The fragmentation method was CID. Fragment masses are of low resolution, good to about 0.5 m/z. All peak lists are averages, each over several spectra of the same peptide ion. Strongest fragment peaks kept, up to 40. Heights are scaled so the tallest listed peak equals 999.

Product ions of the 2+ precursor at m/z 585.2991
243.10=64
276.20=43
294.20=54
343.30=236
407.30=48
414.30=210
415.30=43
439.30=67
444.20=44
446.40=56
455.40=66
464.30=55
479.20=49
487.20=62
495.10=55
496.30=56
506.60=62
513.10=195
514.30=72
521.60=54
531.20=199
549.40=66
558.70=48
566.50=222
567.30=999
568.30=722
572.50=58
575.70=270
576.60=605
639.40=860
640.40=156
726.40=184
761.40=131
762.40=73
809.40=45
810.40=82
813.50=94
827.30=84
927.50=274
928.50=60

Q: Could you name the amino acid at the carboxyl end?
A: Arginine [R].

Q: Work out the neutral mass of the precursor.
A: Evaluating 2 × (m/z − 1.00728) gives 1168.584 Da.

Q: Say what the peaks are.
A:
343.30: y3 +PAR
414.30: y4 +A
639.40: y6 +PQ
726.40: y7 +S
813.50: y8 +S
407.30: y8++
927.50: y9 +N
464.30: y9++
243.10: b2 +LE
444.20: b4 +NS
531.20: b5 +S
827.30: b8 +PQA
809.40: b8-H2O
810.40: b8-NH3
576.60: prec-H2O++
415.30: y4 isotope
640.40: y6 isotope
928.50: y9 isotope

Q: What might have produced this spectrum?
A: LENSSPQAPAR
Estimated confidence: 0.99

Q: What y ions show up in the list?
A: y3, y4, y6, y7, y8 and y9.

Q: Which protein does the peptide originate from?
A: ProSAAS (Pcsk1n, Q9QXU9), residues 245 to 255.